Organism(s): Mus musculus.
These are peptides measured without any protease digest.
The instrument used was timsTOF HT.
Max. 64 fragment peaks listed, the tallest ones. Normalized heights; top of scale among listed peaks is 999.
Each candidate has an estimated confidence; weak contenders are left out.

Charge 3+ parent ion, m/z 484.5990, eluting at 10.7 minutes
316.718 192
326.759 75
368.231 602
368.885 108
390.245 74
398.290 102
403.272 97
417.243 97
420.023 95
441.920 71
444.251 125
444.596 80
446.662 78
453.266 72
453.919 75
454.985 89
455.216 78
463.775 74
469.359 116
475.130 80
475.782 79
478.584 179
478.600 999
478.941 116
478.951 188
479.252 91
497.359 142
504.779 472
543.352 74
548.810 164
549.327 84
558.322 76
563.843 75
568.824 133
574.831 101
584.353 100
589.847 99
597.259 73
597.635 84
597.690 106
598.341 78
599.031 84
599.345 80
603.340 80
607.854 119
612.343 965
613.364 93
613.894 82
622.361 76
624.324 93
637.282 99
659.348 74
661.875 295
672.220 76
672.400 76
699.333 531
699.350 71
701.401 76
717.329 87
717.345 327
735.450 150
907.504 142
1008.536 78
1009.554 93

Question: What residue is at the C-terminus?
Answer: Glycine (G).

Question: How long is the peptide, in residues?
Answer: A total of 13 residues.

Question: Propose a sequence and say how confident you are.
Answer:
1. EVSKTGDLRKVYG 99%

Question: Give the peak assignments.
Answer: 368.23 y6++; 398.29 internal-LRK; 444.25 b4; 478.60 precursor-H2O+++; 497.36 internal-LRKV; 504.78 y9++; 548.81 b10-H2O++; 568.82 y10++; 598.34 b11-H2O++; 603.34 y11-H2O++; 612.34 y11++; 622.36 y5; 661.88 y12++; 699.33 b7-H2O; 717.35 b7; 735.45 y6; 907.50 y8; 1008.54 y9